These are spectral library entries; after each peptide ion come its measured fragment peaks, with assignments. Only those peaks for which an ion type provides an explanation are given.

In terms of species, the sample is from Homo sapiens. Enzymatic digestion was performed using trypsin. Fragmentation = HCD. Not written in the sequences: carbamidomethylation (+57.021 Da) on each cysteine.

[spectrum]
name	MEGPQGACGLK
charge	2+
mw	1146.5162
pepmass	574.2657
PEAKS
Mz:101.07 | y:239 | ion:Imm-Q
Mz:104.05 | y:446 | ion:Imm-M
Mz:129.10 | y:450 | ion:y_1-H2O
Mz:147.11 | y:388 | ion:y_1
Mz:233.10 | y:609 | ion:a_2
Mz:261.09 | y:444 | ion:b_2
Mz:283.14 | y:182 | ion:int(GPQ)
Mz:407.20 | y:223 | ion:y_8-NH3++
Mz:415.71 | y:478 | ion:y_8++
Mz:444.22 | y:327 | ion:y_9++
Mz:605.31 | y:764 | ion:y_6
Mz:716.34 | y:205 | ion:y_7-NH3
Mz:733.37 | y:365 | ion:y_7
Mz:830.42 | y:313 | ion:y_8
Mz:887.44 | y:1000 | ion:y_9
Mz:1016.48 | y:235 | ion:y_10
Match probability: 99%

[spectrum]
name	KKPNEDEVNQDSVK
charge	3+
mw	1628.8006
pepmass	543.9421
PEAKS
Mz:102.06 | y:155 | ion:Imm-E
Mz:129.10 | y:438 | ion:b_2++
Mz:130.09 | y:122 | ion:y_1-NH3
Mz:147.11 | y:240 | ion:y_1
Mz:212.10 | y:109 | ion:int(PN)
Mz:240.17 | y:62 | ion:b_2-NH3
Mz:243.11 | y:86 | ion:int(NQ)
Mz:333.21 | y:180 | ion:y_3
Mz:341.15 | y:76 | ion:int(PNE)
Mz:348.17 | y:224 | ion:b_6-NH3++
Mz:356.68 | y:75 | ion:b_6++
Mz:421.21 | y:134 | ion:b_7++
Mz:448.24 | y:184 | ion:y_4
Mz:456.17 | y:98 | ion:int(PNED)
Mz:559.27 | y:71 | ion:y_5-NH3
Mz:576.30 | y:232 | ion:y_5
Mz:585.22 | y:63 | ion:int(PNEDE)
Mz:673.32 | y:147 | ion:y_6-NH3
Mz:690.34 | y:1000 | ion:y_6
Mz:712.36 | y:84 | ion:b_6
Mz:789.41 | y:302 | ion:y_7
Mz:824.38 | y:74 | ion:b_7-NH3
Mz:841.41 | y:276 | ion:b_7
Mz:918.45 | y:127 | ion:y_8
Mz:1033.48 | y:67 | ion:y_9
Match probability: 99%

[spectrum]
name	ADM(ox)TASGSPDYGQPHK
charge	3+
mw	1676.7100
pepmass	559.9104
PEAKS
Mz:136.08 | y:486 | ion:Imm-Y
Mz:145.06 | y:103 | ion:int(SG)
Mz:145.10 | y:102 | ion:int(TA-CO)
Mz:147.11 | y:154 | ion:y_1
Mz:159.08 | y:187 | ion:a_2
Mz:173.09 | y:110 | ion:int(TA)
Mz:185.09 | y:103 | ion:int(SP)
Mz:187.07 | y:181 | ion:b_2
Mz:213.09 | y:304 | ion:int(PD)
Mz:235.12 | y:139 | ion:int(PH)
Mz:249.09 | y:120 | ion:int(M(ox)T)
Mz:263.07 | y:139 | ion:int(DM(ox))
Mz:270.11 | y:92 | ion:b_3-CH4SO
Mz:284.17 | y:156 | ion:y_2
Mz:334.11 | y:179 | ion:b_3
Mz:363.21 | y:93 | ion:y_3-H2O
Mz:365.19 | y:236 | ion:y_6++
Mz:381.23 | y:658 | ion:y_3
Mz:417.14 | y:134 | ion:b_4-H2O
Mz:462.22 | y:100 | ion:y_8-H2O++
Mz:471.23 | y:1000 | ion:y_8++
Mz:514.74 | y:133 | ion:y_9++
Mz:566.31 | y:452 | ion:y_5
Mz:586.77 | y:184 | ion:y_11++
Mz:622.29 | y:94 | ion:y_12++
Mz:729.37 | y:473 | ion:y_6
Mz:844.40 | y:360 | ion:y_7
Mz:941.45 | y:662 | ion:y_8
Mz:1172.54 | y:132 | ion:y_11
Match probability: 99%

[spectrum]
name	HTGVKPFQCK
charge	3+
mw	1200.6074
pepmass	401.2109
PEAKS
Mz:101.07 | y:74 | ion:Imm-Q
Mz:110.07 | y:779 | ion:Imm-H
Mz:120.08 | y:84 | ion:Imm-F
Mz:129.10 | y:1000 | ion:y_1-H2O
Mz:130.09 | y:176 | ion:y_1-NH3
Mz:147.11 | y:223 | ion:y_1
Mz:239.11 | y:159 | ion:b_2
Mz:307.14 | y:107 | ion:y_2
Mz:340.17 | y:181 | ion:y_5++
Mz:367.21 | y:125 | ion:a_4
Mz:373.19 | y:73 | ion:int(PFQ)
Mz:377.19 | y:77 | ion:b_4-H2O
Mz:395.21 | y:353 | ion:b_4
Mz:472.29 | y:90 | ion:int(VKPF)
Mz:532.78 | y:70 | ion:y_9++
Mz:679.32 | y:322 | ion:y_5
Match probability: 99%